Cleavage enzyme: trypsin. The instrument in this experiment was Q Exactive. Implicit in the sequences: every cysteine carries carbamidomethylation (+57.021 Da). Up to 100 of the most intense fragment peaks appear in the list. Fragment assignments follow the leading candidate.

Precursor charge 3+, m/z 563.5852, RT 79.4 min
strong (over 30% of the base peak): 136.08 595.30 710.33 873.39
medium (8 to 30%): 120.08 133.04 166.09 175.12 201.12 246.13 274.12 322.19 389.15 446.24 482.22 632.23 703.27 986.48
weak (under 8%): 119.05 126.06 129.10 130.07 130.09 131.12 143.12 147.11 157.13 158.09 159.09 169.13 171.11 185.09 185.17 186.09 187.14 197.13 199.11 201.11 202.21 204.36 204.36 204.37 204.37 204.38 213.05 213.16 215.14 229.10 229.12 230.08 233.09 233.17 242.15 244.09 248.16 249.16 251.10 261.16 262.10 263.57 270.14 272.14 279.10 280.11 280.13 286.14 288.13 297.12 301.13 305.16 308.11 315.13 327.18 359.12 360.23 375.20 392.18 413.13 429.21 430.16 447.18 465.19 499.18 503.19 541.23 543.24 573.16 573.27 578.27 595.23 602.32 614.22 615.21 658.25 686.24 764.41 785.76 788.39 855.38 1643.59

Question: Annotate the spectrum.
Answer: immonium F (120.08) | a1 (133.04) | immonium Y (136.08) | y1-NH3 (158.09) | y1 (175.12) | ID-CO internal (201.12) | ID internal (229.12) | DN internal (230.08) | NE internal (244.09) | a2 (246.13) | YD-CO internal (251.10) | b2 (274.12) | YD internal (279.10) | CF-CO internal (280.11) | NEA-H2O internal (297.12) | y2-NH3 (305.16) | CF internal (308.11) | NEA internal (315.13) | y2 (322.19) | DNE internal (359.12) | b3 (389.15) | LYD internal (392.18) | DNEA internal (430.16) | y3-NH3 (465.19) | y3 (482.22) | b4 (503.19) | y4-NH3 (578.27) | y4 (595.30) | b5-H2O (614.22) | b5-NH3 (615.21) | b5 (632.23) | b6-NH3 (686.24) | b6 (703.27) | y5 (710.33) | y6-H2O (855.38) | y6 (873.39) | y7 (986.48)

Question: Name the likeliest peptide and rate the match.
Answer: CIDNEALYDICFR 99%

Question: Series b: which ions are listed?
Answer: b2, b3, b4, b5 and b6.

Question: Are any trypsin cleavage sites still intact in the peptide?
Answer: Missed cleavages: none.